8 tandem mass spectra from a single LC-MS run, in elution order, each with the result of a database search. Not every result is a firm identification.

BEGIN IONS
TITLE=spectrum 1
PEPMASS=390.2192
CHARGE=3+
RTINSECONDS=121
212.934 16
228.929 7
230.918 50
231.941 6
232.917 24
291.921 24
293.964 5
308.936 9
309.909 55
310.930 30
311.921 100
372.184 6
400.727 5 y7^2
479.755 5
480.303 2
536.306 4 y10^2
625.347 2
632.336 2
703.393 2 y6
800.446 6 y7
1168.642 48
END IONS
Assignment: PLGTPASQNKR, 0.90

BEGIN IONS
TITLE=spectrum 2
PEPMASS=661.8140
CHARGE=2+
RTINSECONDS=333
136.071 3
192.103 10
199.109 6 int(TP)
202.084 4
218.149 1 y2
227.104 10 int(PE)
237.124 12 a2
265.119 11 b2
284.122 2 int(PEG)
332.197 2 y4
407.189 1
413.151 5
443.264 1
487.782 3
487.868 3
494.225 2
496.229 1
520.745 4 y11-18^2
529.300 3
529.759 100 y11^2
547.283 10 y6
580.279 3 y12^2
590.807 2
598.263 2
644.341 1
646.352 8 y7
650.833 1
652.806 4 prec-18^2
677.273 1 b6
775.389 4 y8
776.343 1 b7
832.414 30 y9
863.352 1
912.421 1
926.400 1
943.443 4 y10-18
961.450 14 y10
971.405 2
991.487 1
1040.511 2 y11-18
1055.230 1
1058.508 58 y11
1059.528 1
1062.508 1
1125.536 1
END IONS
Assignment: YTPEGEVSQGGAK, 0.99

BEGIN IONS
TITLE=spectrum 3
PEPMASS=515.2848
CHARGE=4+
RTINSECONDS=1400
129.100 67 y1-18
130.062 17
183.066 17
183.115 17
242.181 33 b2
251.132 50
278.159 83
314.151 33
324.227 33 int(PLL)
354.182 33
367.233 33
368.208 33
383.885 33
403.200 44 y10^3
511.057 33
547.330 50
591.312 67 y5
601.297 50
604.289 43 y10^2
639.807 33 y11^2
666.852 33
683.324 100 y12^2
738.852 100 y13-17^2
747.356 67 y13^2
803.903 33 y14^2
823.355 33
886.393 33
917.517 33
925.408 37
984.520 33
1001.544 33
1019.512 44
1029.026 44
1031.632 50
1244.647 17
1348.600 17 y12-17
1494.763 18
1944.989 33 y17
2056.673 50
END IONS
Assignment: IKPLLQSAETEKELAEMK, 0.90

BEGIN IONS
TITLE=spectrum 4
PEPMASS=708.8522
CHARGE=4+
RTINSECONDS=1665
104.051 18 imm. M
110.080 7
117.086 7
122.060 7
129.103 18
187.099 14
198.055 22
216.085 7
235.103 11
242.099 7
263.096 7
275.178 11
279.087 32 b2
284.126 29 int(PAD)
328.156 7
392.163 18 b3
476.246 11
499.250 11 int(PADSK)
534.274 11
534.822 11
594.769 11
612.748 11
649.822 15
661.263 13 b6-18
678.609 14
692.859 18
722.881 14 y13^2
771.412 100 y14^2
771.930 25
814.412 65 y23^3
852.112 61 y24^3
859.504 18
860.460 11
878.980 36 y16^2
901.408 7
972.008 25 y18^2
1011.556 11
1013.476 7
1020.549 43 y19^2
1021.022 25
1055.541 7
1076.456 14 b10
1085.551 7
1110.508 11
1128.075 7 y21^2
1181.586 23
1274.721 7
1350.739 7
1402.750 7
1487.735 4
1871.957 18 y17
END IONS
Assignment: M[+15.9949]MLGETNPADSKPGSIRGDLC[+71.0371]INIGR, 0.45; alternatively MM[+15.9949]LGETNPADSKPGSIRGDLC[+71.0371]INIGR, 0.45
Positional isomers that this scan does not fully resolve.

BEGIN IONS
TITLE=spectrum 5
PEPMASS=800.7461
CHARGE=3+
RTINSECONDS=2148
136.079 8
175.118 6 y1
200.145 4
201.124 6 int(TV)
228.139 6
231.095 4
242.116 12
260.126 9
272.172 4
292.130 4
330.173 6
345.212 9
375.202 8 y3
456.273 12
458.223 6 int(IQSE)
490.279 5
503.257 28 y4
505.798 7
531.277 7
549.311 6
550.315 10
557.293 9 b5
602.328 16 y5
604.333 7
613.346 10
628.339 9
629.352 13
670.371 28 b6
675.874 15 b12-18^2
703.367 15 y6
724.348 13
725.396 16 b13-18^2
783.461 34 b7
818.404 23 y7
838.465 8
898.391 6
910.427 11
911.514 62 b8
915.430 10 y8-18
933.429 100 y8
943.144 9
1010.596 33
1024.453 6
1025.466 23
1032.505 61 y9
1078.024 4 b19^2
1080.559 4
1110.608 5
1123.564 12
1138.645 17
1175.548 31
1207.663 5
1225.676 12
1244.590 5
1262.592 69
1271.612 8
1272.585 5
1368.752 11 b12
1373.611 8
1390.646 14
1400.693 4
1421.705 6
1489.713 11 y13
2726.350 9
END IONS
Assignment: KLEADLIQIQSEVDDTVQEAR, 0.99

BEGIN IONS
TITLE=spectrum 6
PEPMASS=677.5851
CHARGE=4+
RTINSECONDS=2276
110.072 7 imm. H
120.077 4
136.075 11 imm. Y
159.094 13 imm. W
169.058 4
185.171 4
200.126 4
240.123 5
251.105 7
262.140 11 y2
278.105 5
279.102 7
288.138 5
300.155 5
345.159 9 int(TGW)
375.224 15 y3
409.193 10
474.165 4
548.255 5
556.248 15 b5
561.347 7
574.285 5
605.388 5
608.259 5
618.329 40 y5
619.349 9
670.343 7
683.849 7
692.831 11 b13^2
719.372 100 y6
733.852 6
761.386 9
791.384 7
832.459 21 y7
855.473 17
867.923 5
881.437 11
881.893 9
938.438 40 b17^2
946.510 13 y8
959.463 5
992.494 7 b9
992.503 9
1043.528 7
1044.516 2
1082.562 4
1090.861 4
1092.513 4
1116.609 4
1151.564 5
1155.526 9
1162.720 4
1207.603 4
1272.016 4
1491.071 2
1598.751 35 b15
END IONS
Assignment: AEAHFSLVHYAGTVDYNITGWLDK, 0.90

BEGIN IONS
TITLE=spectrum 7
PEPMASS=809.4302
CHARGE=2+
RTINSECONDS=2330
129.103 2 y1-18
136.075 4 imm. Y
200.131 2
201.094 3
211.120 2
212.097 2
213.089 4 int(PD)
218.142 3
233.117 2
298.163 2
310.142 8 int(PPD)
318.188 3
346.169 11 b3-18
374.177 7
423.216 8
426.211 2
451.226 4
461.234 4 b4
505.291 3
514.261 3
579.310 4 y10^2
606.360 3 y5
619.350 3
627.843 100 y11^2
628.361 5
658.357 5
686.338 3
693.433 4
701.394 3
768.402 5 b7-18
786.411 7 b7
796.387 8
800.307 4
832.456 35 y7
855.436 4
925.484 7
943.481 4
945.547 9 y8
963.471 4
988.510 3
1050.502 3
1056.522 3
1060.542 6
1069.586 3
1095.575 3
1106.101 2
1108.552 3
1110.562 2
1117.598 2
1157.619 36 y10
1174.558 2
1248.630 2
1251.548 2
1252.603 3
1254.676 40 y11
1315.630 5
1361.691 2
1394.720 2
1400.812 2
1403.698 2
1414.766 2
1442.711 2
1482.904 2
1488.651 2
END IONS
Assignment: YSLPPDIPEFLQAK, 0.90

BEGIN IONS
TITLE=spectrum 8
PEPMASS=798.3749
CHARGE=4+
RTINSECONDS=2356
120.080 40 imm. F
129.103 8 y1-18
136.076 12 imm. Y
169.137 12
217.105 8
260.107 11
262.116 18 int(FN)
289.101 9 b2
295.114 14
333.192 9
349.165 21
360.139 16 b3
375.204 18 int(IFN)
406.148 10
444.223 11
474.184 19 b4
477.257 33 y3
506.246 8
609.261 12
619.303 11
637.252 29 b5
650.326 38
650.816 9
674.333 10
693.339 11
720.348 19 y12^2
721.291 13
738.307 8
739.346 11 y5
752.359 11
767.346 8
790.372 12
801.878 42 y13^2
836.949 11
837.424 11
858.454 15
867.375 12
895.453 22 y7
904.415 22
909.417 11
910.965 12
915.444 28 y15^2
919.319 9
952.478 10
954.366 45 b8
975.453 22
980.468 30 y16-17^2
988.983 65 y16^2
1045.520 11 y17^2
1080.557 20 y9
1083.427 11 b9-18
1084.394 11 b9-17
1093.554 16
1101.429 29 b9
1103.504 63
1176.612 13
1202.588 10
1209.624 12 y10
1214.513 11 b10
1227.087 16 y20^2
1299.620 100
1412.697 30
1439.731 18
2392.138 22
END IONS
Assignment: C[+71.0371]NANYTTDFIFNLYTEEGKGVFDC[+71.0371]RK, 0.99

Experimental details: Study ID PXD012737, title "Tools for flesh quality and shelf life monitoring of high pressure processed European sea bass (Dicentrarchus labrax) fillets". Species sampled: Dicentrarchus labrax. Myofibrillar (Tris/DTT/SDS) or sarcoplasmic (Tris) muscle extracts, acrylamide alkylation, short-GeLC in-gel trypsin digestion, C18 cleanup; nanoLC ChromXP C18 45 min gradient, TripleTOF 5600, IDA library of pooled mixture then SWATH per pool. Sample details: run type: pooled QC. The protease here was trypsin. Instrument of acquisition: TripleTOF 5600.